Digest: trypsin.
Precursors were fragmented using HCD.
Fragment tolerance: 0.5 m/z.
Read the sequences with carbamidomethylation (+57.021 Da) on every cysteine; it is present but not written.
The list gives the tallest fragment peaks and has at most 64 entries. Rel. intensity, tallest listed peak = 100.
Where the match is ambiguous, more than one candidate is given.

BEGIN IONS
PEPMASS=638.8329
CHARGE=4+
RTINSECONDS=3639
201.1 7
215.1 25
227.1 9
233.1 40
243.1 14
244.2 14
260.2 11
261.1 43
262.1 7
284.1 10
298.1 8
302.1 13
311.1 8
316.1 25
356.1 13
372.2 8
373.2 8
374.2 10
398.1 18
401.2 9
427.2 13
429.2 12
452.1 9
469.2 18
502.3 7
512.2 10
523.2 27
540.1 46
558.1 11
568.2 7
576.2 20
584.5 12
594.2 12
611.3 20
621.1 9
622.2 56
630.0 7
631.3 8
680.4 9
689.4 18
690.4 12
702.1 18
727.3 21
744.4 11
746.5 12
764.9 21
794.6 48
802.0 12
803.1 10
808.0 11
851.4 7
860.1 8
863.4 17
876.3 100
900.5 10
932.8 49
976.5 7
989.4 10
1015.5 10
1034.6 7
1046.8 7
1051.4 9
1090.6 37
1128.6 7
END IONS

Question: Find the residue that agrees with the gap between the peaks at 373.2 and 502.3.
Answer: Gap of 129.1 observed, consistent with residue mass 129.0 for glutamate (E).

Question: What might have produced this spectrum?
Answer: MEISDIIYGQHHIDGVLEELIK (almost certain, 99%)

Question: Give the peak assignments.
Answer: y(2) +IK (260.2), y(3) +L (373.2), y(4) +E (502.3), y(5) +E (631.3), y(5)^2 (316.1), y(6) +L (744.4), y(8) +GV (900.5), y(9) +D (1015.5), y(10) +I (1128.6), y(12)^2 +HH (702.1), y(14)^2 +GQ (794.6), y(15)^2 +Y (876.3), y(15)^3 (584.5), y(16)^2 +I (932.8), y(16)^3 (622.2), y(17)^2 +I (989.4), y(18)^2 +D (1046.8), y(21)^3 +EIS (808.0), b(2) +ME (261.1), b(3) +I (374.2), b(5) +SD (576.2), b(6) +I (689.4), b(5)-H2O (558.1), a(2) (233.1), b(2)-H2O or y(2)-NH3 (243.1), b(3)-H2O or y(3)-NH3 (356.1)

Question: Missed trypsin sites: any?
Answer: No.

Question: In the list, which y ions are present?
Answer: y2, y3, y4, y5, y6, y8, y9, y10, y12, y14, y15, y16, y17, y18 and y21.

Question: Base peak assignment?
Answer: At m/z 876.3: y(15)^2, corresponding to the last 15 residues (YGQHHIDGVLEELIK), charge 2+.

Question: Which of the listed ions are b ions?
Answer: b2, b3, b5 and b6.